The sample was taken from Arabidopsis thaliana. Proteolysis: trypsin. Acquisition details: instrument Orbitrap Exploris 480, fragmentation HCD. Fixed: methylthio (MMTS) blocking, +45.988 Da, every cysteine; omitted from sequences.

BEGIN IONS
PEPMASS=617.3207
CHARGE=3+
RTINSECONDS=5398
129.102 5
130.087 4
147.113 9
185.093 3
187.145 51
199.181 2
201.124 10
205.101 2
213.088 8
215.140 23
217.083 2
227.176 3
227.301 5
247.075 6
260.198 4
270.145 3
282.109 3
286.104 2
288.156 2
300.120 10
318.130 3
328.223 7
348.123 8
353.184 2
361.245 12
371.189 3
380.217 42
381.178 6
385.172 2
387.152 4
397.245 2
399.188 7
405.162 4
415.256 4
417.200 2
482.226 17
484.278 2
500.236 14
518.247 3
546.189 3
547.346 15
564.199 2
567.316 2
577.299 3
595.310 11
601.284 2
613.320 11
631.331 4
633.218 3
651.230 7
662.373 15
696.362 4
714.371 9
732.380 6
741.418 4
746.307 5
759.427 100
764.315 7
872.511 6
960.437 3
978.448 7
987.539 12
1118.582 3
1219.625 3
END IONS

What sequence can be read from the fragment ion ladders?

Precursor: m/z 617.3207; charge: 3+; neutral mass: 1848.940 Da.

Starting from water plus a proton (19.018), the y series reads from the C-terminus:
y1 147.113: +128.095 = K
y2 260.198: +113.085 = L/I
y3 361.245: +101.047 = T
y5 547.346: +186.101 = a gap consistent with S + V
y6 662.373: +115.027 = D
y7 759.427: +97.054 = P
y8 872.511: +113.084 = L/I
y9 987.539: +115.028 = D
y10 1118.582: +131.043 = M
y11 1219.625: +101.043 = T
Gap from the last y ion to MH+: 630.32 = an unassigned stretch

b series read N-terminus first; origin at a proton (1.007):
b2 215.140: +214.133 = a gap consistent with L/I + T
b3 328.223: +113.083 = L/I
b4 415.256: +87.033 = S
b6 631.331: +216.075 = a gap consistent with D + T, or E + S
b7 732.380: +101.049 = T
b9 978.448: +246.068 = a gap consistent with C(+45.99) + P, or D + M

What the steps support is [214.133 Da]LS[216.075 Da]TMDLPD[186.101 Da]TLK; they leave the rest open. Any L could be I.

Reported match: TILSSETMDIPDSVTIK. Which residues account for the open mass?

214.133 = TI (calculated 214.132)
216.075 = SE (calculated 216.075)
186.101 = SV (calculated 186.100)
Its calculated mass is 1848.939 Da, and the precursor gives 1848.940.

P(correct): 99%
Matched peaks: y7+ = 759.427, a2+ = 187.145, y7++ = 380.217, b2+ = 215.140, y6+ = 662.373, y5+ = 547.346, int(PDSVT) = 500.236, y3+ = 361.245, y9+ = 987.539, b6-H2O+ = 613.320, int(PDS) = 300.120, int(LS) = 201.124, y1+ = 147.113, b7-H2O+ = 714.371, int(TMD) = 348.123, int(PD) = 213.088, int(PDSV) = 399.188, b9+ = 978.448, b3+ = 328.223, b7+ = 732.380, y8+ = 872.511, int(MD) = 247.075, y1-H2O+ = 129.102, int(SSET) = 405.162, y1-NH3+ = 130.087, y2+ = 260.198, b4+ = 415.256, y7-H2O+ = 741.418, b6+ = 631.331, int(IL) = 227.176, int(LSS-H2O) = 270.145, int(PDS-H2O) = 282.109, y11+ = 1219.625, b9-H2O+ = 960.437, int(SET) = 318.130, int(PD-CO) = 185.093, y10+ = 1118.582, int(SE) = 217.083, int(LSS) = 288.156, int(IL-CO) = 199.181, b5-H2O+ = 484.278, b4-H2O+ = 397.245, int(LSSE) = 417.200